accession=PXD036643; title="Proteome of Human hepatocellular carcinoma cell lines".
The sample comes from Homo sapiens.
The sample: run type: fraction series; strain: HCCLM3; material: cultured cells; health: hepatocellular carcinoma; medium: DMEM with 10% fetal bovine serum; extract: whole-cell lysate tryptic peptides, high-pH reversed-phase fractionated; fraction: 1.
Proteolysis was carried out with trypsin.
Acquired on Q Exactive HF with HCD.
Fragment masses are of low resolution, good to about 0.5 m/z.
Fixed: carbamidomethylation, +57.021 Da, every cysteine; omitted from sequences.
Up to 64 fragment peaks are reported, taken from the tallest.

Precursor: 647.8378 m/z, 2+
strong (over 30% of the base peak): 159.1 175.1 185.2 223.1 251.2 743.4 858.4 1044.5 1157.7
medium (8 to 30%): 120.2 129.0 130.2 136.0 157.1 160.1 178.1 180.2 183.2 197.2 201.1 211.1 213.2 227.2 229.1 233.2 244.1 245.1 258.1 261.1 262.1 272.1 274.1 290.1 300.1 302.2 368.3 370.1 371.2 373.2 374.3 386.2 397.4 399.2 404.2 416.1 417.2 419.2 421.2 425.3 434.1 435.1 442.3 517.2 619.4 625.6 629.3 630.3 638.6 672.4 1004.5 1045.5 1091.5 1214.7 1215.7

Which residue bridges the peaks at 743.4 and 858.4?
A gap of 115.0 fits aspartate (D), residue mass 115.0.

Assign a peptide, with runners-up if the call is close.
1) HLWDAMVGPLR - 99%

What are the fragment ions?
| m/z | ion |
|---|---|
| 157.1 | y1-H2O |
| 159.1 | imm(W) |
| 175.1 | y1 |
| 223.1 | a2 |
| 233.2 | b2-H2O |
| 251.2 | b2 |
| 368.3 | y3-NH3 |
| 419.2 | b3-H2O |
| 425.3 | y4-NH3 |
| 442.3 | y4 |
| 672.4 | y6 |
| 743.4 | y7 |
| 858.4 | y8 |
| 1044.5 | y9 |
| 1045.5 | y9 isotope |
| 1157.7 | y10 |

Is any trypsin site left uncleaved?
There are none.